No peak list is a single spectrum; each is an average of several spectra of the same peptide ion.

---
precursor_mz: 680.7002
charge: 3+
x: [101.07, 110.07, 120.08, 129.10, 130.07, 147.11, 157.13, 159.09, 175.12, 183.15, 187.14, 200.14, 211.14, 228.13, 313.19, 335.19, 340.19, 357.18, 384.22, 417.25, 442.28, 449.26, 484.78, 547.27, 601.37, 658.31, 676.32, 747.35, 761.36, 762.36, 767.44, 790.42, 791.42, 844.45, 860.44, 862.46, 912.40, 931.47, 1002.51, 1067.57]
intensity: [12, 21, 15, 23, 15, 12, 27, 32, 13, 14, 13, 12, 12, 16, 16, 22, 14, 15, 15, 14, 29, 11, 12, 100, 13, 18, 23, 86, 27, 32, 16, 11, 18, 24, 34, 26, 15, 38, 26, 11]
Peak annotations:
129.10	y1-H2O
147.11	y1
183.15	a2
200.14	int. LN-CO
211.14	b2
228.13	int. LN
335.19	y3
340.19	b3
357.18	int. ELN
547.27	y5
658.31	y6-H2O
676.32	y6
747.35	y7
844.45	b16-H2O++
860.44	y8
931.47	y9
1002.51	y10
Top hit: IPELNKETLAAIAEPDSTK
Reliability: very high, 99%
Calculated mass: 2039.0787 Da
Backbone bonds with an ion: 10 of 18
Residues the ladder does not order: I1-P2, L4-L9, P15-D16, S17-T18

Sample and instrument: organism=Escherichia coli. Fragmentation mode: HCD.